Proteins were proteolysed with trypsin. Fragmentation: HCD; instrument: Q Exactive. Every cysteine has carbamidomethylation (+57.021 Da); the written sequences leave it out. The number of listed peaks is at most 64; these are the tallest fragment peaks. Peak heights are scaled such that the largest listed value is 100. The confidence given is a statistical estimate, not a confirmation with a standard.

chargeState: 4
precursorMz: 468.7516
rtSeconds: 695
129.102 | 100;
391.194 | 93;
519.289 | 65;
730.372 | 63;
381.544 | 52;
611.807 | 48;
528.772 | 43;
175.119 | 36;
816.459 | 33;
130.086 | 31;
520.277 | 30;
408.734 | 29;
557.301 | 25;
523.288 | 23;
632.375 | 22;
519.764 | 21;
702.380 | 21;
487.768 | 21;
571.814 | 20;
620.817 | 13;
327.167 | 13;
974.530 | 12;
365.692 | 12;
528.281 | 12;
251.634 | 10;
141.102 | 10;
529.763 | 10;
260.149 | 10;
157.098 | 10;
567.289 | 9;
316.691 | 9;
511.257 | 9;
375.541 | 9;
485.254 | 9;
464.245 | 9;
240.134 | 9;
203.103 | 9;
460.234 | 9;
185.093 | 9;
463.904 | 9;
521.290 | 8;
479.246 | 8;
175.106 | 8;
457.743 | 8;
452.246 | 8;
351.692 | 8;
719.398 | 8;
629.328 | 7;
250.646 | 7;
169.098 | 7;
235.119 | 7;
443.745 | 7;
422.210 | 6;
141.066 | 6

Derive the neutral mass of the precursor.
1870.977 Da, from (m/z − 1.00728) × 4.

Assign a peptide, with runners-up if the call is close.
TTHRPHPAASPSLKSER, near certain

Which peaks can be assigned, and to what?
  141.102 internal-PA-CO
  169.098 internal-PA
  175.106 a2+
  175.119 y1+
  185.093 b2-H2O+
  203.103 b2+
  235.119 internal-PH
  240.134 internal-PAA
  251.634 y4-NH3++
  260.149 y4++
  316.691 y5++
  327.167 internal-PAAS
  351.692 y6-NH3++
  365.692 b6++
  381.544 y11+++
  391.194 y3+
  408.734 y7++
  452.246 y8++
  464.245 prec-H2O++++
  485.254 b9++
  487.768 y9++
  519.289 y4+
  519.764 b10-H2O++
  523.288 y10++
  528.281 internal-HRPH
  528.772 b10++
  557.301 y15+++
  571.814 y11++
  611.807 b12-H2O++
  620.817 b12++
  632.375 y5+
  702.380 y6-NH3+
  719.398 y6+
  730.372 b6+
  816.459 y7+
  974.530 y9+

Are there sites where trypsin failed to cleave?
No cut occurred after K14, so the count is 1.

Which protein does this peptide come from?
Ankyrin-2 (ANK2, Q01484, Homo sapiens), residues 1801 to 1817.

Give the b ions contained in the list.
b2, b6, b9, b10 and b12.